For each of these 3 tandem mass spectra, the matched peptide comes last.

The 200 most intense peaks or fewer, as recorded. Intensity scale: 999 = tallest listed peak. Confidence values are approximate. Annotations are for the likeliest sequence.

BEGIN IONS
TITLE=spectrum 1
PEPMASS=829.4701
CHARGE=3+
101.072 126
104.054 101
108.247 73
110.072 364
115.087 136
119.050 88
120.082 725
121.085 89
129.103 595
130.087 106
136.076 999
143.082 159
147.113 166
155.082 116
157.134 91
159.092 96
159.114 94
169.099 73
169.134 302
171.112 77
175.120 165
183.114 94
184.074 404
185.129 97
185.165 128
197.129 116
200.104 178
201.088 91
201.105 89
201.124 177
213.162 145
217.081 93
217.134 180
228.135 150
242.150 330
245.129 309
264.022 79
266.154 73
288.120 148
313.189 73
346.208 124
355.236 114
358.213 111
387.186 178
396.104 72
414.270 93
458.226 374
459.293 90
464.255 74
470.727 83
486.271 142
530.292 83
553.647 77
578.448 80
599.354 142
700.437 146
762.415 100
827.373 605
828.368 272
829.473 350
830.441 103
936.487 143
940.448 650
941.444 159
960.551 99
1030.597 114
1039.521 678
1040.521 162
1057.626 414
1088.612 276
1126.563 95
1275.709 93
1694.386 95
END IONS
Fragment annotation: [(147.113, "y1 +K"), (346.208, "y3 +QA"), (459.293, "y4 +I"), (700.437, "y6 +QI"), (1057.626, "y9 +PFL"), (827.373, "b7"), (940.448, "b8 +L"), (470.727, "b8^2"), (1039.521, "b9 +V"), (129.103, "y1-H2O"), (130.087, "y1-NH3"), (201.124, "a2"), (157.134, "internal-AL-CO"), (185.129, "internal-AL"), (185.165, "internal-LV-CO"), (200.104, "internal-QA"), (213.162, "internal-LV"), (217.134, "internal-PF-CO"), (242.150, "internal-LQ"), (245.129, "internal-PF"), (313.189, "internal-IQA"), (355.236, "internal-LQI"), (358.213, "internal-PFL"), (486.271, "internal-PFLQ"), (599.354, "internal-PFLQI"), (101.072, "immonium Q"), (110.072, "immonium H"), (120.082, "immonium F"), (136.076, "immonium Y"), (121.085, "immonium F iso1"), (941.444, "b8 iso1"), (1040.521, "b9 iso1")]
Top candidate: DIHQFDALVLLYPFLQIIQAK with an M+1 precursor (0.90)
Bonds covered: 8 of 20
Residues whose order the peaks leave open: D1-A7, L10-Y12, P13-L15, Q16-I17, Q19-A20

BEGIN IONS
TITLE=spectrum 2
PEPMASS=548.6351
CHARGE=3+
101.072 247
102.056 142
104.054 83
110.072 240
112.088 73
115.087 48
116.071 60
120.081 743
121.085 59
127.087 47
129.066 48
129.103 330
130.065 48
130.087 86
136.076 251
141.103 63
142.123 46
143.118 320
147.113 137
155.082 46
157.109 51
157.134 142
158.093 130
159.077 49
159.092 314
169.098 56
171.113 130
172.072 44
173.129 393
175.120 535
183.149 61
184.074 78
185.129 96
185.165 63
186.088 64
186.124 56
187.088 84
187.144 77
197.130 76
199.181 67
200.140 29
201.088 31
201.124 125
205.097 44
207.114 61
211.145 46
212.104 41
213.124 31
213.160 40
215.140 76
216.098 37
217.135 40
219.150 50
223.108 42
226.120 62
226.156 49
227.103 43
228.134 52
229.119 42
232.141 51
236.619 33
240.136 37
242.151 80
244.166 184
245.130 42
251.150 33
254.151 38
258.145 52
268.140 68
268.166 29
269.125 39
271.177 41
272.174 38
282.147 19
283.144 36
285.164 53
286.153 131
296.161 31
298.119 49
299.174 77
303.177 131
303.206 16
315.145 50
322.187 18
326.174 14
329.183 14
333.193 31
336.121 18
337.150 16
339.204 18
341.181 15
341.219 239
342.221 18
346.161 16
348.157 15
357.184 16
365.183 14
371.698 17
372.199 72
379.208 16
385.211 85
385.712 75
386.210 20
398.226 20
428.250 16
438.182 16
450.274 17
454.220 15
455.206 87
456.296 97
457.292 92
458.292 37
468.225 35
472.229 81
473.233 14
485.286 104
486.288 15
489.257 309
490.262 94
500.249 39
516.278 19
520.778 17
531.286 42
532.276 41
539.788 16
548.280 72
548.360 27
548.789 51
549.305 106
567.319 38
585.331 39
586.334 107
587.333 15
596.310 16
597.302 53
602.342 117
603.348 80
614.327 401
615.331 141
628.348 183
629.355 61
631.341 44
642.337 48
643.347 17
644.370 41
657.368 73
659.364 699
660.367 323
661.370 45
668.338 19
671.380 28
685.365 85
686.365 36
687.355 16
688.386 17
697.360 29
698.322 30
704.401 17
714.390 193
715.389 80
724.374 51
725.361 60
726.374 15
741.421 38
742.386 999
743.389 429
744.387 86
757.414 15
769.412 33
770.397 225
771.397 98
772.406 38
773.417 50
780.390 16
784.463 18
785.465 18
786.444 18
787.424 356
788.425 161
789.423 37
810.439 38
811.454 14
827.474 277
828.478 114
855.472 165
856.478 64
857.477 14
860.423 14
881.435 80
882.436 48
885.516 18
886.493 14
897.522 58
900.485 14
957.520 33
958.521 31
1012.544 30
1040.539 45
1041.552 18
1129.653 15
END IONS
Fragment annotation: [(175.120, "y1 +R"), (303.177, "y2 +Q"), (489.257, "y3 +W"), (245.130, "y3^2"), (602.342, "y4 +L"), (659.364, "y5 +G"), (787.424, "y6 +Q"), (957.520, "y8 +GL"), (285.164, "b2 +RQ"), (372.199, "b3 +S"), (485.286, "b4 +L"), (614.327, "b5 +E"), (685.365, "b6 +A"), (742.386, "b7 +G"), (371.698, "b7^2"), (855.472, "b8 +L"), (1040.539, "b10 +QG"), (520.778, "b10^2"), (157.109, "y1-H2O"), (158.093, "y1-NH3"), (286.153, "y2-NH3"), (472.229, "y3-NH3"), (236.619, "y3-NH3^2"), (642.337, "y5-NH3"), (770.397, "y6-NH3"), (268.140, "b2-NH3"), (596.310, "b5-H2O"), (597.302, "b5-NH3"), (668.338, "b6-NH3"), (724.374, "b7-H2O"), (725.361, "b7-NH3"), (457.292, "a4"), (586.334, "a5"), (657.368, "a6"), (714.390, "a7"), (827.474, "a8"), (129.066, "internal-AG"), (143.118, "internal-GL-CO"), (171.113, "internal-GL"), (173.129, "internal-SL-CO"), (186.088, "internal-QG"), (201.088, "internal-EA"), (201.124, "internal-SL"), (216.098, "internal-QS"), (242.151, "internal-LQ"), (299.174, "internal-GLQ"), (315.145, "internal-WQ"), (329.183, "internal-QSL"), (101.072, "immonium Q"), (102.056, "immonium E"), (112.088, "immonium R-NH3"), (159.092, "immonium W"), (458.292, "a4 iso1"), (473.233, "y3-NH3 iso1"), (486.288, "b4 iso1"), (490.262, "y3 iso1"), (587.333, "a5 iso1"), (603.348, "y4 iso1"), (615.331, "b5 iso1"), (660.367, "y5 iso1"), (661.370, "y5 iso2"), (686.365, "b6 iso1"), (715.389, "a7 iso1"), (743.389, "b7 iso1"), (744.387, "b7 iso2"), (771.397, "y6-NH3 iso1"), (772.406, "y6-NH3 iso2"), (788.425, "y6 iso1"), (789.423, "y6 iso2"), (828.478, "a8 iso1"), (856.478, "b8 iso1"), (857.477, "b8 iso2"), (958.521, "y8 iso1")]
Top candidate: RQSLEAGLQGLWQR with an M+2 precursor (0.99)
Bonds covered: 12 of 13
Residues whose order the peaks leave open: R1-Q2

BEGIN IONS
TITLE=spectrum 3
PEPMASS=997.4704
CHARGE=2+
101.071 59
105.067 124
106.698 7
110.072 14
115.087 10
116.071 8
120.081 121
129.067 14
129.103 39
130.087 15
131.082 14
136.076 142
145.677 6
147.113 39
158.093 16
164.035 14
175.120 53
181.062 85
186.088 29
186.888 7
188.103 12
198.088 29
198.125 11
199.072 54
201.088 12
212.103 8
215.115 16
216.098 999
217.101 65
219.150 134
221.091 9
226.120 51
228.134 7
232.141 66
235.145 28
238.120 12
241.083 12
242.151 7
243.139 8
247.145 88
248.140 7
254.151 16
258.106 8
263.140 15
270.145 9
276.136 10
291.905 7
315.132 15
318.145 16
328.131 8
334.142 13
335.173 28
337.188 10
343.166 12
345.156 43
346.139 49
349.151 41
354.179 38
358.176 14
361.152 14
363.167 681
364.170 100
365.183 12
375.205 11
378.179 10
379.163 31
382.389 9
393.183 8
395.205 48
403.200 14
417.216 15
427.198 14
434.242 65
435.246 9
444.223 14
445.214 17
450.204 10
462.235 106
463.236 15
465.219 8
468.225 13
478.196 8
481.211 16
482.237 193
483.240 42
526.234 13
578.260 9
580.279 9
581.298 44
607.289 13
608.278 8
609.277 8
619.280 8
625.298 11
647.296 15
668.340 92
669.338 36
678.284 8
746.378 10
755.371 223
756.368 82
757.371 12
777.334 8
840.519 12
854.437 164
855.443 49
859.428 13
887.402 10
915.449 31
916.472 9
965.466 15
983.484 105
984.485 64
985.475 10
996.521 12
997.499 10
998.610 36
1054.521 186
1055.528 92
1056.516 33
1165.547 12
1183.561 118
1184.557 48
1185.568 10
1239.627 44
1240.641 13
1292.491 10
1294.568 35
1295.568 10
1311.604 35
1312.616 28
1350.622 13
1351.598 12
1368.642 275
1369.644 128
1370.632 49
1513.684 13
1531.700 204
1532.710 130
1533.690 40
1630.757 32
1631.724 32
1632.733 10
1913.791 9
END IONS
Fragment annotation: [(175.120, "y1 +R"), (232.141, "y2 +G"), (395.205, "y3 +Y"), (482.237, "y4 +S"), (581.298, "y5 +V"), (668.340, "y6 +S"), (755.371, "y7 +S"), (854.437, "y8 +V"), (983.484, "y9 +E"), (1054.521, "y10 +A"), (1183.561, "y11 +E"), (1368.642, "y13 +GQ"), (1531.700, "y14 +Y"), (1630.757, "y15 +V"), (216.098, "b2 +SQ"), (363.167, "b3 +F"), (462.235, "b4 +V"), (625.298, "b5 +Y"), (158.093, "y1-NH3"), (215.115, "y2-NH3"), (378.179, "y3-NH3"), (965.466, "y9-H2O"), (1165.547, "y11-H2O"), (1350.622, "y13-H2O"), (1513.684, "y14-H2O"), (198.088, "b2-H2O"), (199.072, "b2-NH3"), (345.156, "b3-H2O"), (346.139, "b3-NH3"), (444.223, "b4-H2O"), (445.214, "b4-NH3"), (607.289, "b5-H2O"), (608.278, "b5-NH3"), (188.103, "a2"), (335.173, "a3"), (434.242, "a4"), (186.088, "internal-GQ"), (201.088, "internal-EA"), (219.150, "internal-FV-CO"), (221.091, "internal-YG"), (235.145, "internal-VY-CO"), (247.145, "internal-FV"), (248.140, "internal-QF-CO"), (263.140, "internal-VY"), (276.136, "internal-QF"), (315.132, "internal-GQE"), (349.151, "internal-YGQ"), (375.205, "internal-QFV"), (478.196, "internal-YGQE"), (101.071, "immonium Q"), (120.081, "immonium F"), (136.076, "immonium Y"), (217.101, "b2 iso1"), (364.170, "b3 iso1"), (435.246, "a4 iso1"), (463.236, "b4 iso1"), (483.240, "y4 iso1"), (609.277, "b5-NH3 iso1"), (669.338, "y6 iso1"), (756.368, "y7 iso1"), (757.371, "y7 iso2"), (855.443, "y8 iso1"), (984.485, "y9 iso1"), (1055.528, "y10 iso1"), (1184.557, "y11 iso1"), (1185.568, "y11 iso2"), (1369.644, "y13 iso1"), (1532.710, "y14 iso1")]
Top candidate: SQFVYGQEAEVSSVSYGR with an M+1 precursor (0.99)
Bonds covered: 15 of 17
Residues whose order the peaks leave open: S1-Q2, G6-Q7

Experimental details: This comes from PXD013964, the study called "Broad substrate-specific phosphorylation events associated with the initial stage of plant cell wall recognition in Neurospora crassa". This sample is of Neurospora crassa origin. Conditions of this sample: strain: FGSC 2489; genotype: wild type; medium: Vogel's salts, pre-grown on 2% sucrose; treatment: cellobiose; dose: 0.5%; time: 2 minute. Proteins were proteolysed with trypsin. Mass spectrometer used: Q Exactive.